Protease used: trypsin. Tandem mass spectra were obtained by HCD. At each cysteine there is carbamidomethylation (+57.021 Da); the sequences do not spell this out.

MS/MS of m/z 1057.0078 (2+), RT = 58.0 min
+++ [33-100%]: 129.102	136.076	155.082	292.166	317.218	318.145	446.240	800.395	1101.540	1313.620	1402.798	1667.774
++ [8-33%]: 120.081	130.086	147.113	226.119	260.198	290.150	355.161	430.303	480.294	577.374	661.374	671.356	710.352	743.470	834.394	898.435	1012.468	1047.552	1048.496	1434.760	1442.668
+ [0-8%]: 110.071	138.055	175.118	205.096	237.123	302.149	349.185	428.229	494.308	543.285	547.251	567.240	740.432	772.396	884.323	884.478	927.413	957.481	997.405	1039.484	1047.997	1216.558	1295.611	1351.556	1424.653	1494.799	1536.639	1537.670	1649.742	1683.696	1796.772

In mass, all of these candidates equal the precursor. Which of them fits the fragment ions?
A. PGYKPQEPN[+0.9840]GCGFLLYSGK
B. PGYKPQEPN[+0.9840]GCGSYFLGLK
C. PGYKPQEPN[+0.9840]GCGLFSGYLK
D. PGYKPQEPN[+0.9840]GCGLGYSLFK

B

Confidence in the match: near certain
Assigned peaks: {"imm F": 120.081, "y1-H2O": 129.102, "y1-NH3": 130.086, "imm Y": 136.076, "y1": 147.113, "b2": 155.082, "internal PQ": 226.119, "y2": 260.198, "a3": 290.150, "internal YK": 292.166, "y3": 317.218, "b3": 318.145, "internal GYK": 349.185, "internal PQE": 355.161, "b4-H2O": 428.229, "y4": 430.303, "b4": 446.240, "b5": 543.285, "internal PQEPN[+0.9840]": 567.240, "y5": 577.374, "b6": 671.356, "y6": 740.432, "a7": 772.396, "b7": 800.395, "y15++": 834.394, "y8": 884.478, "y16++": 898.435, "b17++": 927.413, "b9": 1012.468, "p-H2O++": 1047.997, "p-NH3++": 1048.496, "y10": 1101.540, "y11": 1216.558, "y12-H2O": 1295.611, "y12": 1313.620, "y13-H2O": 1424.653, "y13": 1442.668, "b14": 1536.639, "y15-H2O": 1649.742, "y15": 1667.774, "b15": 1683.696, "b16": 1796.772}